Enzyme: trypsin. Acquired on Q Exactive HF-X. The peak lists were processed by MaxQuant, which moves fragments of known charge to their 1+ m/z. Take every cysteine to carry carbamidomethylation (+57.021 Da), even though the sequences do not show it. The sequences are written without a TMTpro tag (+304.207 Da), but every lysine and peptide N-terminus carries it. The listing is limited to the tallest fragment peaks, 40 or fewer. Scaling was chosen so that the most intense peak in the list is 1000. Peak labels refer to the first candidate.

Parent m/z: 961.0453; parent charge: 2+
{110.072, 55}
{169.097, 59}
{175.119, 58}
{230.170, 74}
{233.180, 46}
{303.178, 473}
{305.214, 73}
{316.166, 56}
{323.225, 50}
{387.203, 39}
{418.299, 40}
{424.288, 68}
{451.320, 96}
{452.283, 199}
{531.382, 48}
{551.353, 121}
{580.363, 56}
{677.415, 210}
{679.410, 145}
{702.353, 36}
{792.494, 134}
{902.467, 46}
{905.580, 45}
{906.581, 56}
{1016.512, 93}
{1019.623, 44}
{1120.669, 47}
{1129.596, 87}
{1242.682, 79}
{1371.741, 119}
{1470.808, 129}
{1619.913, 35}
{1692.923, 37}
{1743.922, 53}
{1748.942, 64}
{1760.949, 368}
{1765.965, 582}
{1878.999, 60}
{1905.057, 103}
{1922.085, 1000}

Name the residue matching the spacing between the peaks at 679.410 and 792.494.
The match is leucine or isoleucine (L/I): gap 113.084, residue mass 113.084.

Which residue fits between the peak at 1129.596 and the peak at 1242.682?
The residue matching the gap of 113.086 is leucine or isoleucine (L/I), residue mass 113.084.

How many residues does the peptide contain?
The peptide is 14 residues long.

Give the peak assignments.
175.119  y1
303.178  y2
702.353  y6
902.467  y8
1016.512  y9
1129.596  y10
1242.682  y11
452.283  b1
551.353  b2
679.410  b3
792.494  b4
905.580  b5
1019.623  b6
1120.669  b7
424.288  a1
305.214  tag ion

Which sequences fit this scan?
FVQLINTVLNGDQR
P(correct): 0.99

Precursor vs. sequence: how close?
Since the calculated m/z is 961.0450, the error works out to +0.4 ppm.

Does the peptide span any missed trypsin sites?
It has none.

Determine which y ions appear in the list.
y1, y2, y6, y8, y9, y10 and y11.

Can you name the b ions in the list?
b1, b2, b3, b4, b5, b6 and b7.